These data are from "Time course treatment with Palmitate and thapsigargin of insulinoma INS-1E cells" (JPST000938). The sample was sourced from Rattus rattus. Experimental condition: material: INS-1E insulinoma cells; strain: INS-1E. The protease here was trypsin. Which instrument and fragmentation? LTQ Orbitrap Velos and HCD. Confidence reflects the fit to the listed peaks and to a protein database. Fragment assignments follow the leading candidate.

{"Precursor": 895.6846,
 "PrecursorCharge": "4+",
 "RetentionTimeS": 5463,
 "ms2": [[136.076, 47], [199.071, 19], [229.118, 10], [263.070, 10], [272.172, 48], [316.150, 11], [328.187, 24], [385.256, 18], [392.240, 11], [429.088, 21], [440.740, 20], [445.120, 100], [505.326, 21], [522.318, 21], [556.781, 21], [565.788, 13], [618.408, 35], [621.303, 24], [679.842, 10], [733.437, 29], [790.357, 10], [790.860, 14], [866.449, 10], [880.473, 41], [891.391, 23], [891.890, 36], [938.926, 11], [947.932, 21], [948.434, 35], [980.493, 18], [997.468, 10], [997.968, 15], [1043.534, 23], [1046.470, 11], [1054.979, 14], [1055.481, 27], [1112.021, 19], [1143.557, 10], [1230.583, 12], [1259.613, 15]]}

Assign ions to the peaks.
{"272.172": "y2 +PR", "385.256": "y3 +L", "522.318": "y4 +H", "866.449": "y7 +TQD", "980.493": "y8 +N", "1143.557": "y9 +Y", "1230.583": "y10 +S", "790.357": "y13++ +YDA", "891.391": "y15++ +SD", "947.932": "y16++ +L", "997.468": "y17++ +V", "1054.979": "y18++ +D", "392.240": "b1 +[+304.2054]-S", "505.326": "b2 +L", "618.408": "b3 +I", "733.437": "b4 +D", "880.473": "b5 +M[+15.9949]", "1043.534": "b6 +Y", "1259.613": "b8 +SE", "938.926": "y16-H2O++", "1046.470": "y18-NH3++", "229.118": "int(ID)", "263.070": "int(DM[+15.9949])", "316.150": "int(SEV)", "328.187": "int(VLD)", "136.076": "immonium Y", "790.860": "y13++ isotope", "891.890": "y15++ isotope", "948.434": "y16++ isotope", "997.968": "y17++ isotope", "1055.481": "y18++ isotope"}

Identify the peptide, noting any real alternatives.
[+304.2054]-SLIDM[+15.9949]YSEVLDVLSDYDASYNTQDHLPR, probability 0.99

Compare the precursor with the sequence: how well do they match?
From the calculated m/z, 895.6830, an error of +1.8 ppm follows.

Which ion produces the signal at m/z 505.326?
Assignment for m/z 505.326: b2, i.e. the first 2 residues (SL), charge 1+.

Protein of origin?
Dynamin-like GTPase OPA1, mitochondrial (Opa1, Q2TA68, Rattus norvegicus), residues 263 to 290.

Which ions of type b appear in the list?
b1, b2, b3, b4, b5, b6 and b8.